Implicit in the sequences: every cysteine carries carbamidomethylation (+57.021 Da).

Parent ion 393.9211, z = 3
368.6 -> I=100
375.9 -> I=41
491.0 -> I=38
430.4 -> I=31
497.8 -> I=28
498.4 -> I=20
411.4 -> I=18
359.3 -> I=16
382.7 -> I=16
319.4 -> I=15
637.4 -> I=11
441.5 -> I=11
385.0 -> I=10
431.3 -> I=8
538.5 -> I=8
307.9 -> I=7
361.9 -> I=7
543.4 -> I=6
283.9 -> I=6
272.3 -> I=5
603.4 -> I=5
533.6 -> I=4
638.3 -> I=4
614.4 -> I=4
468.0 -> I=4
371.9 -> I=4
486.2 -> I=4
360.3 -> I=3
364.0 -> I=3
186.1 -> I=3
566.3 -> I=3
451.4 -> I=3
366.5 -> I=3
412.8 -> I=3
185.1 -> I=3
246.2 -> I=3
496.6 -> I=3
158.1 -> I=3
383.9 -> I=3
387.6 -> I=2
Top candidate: RPLAQAIAIAR
ID confidence: confident
Lower-ranked matches: -
Modified residues: none | Chemical formula: C52H94N18O13 | Precursor mass error: +14.1 ppm | Intensity explained: 39% | Backbone bonds with an ion: 6 of 10 | Observed mass: 1178.741 Da
Peak annotations: 158.1 y1-NH3, 246.2 y2, 272.3 y5^2, 307.9 y6^2, 319.4 b6^2, 359.3 y3, 360.3 y3 isotope, 371.9 y7^2, 375.9 b7^2, 411.4 b8^2, 430.4 y4, 431.3 y4 isotope, 543.4 y5, 566.3 b5, 614.4 y6, 637.4 b6, 638.3 b6 isotope

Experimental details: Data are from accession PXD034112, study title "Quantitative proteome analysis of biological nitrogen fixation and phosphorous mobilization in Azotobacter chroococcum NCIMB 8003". Experimental condition: organism: Azotobacter chroococcum; strain: NCIMB 8003; material: cells. Enzyme used for proteolysis: trypsin. Acquisition: CID on Orbitrap Fusion. MS2 resolution: low (0.5 m/z tolerance).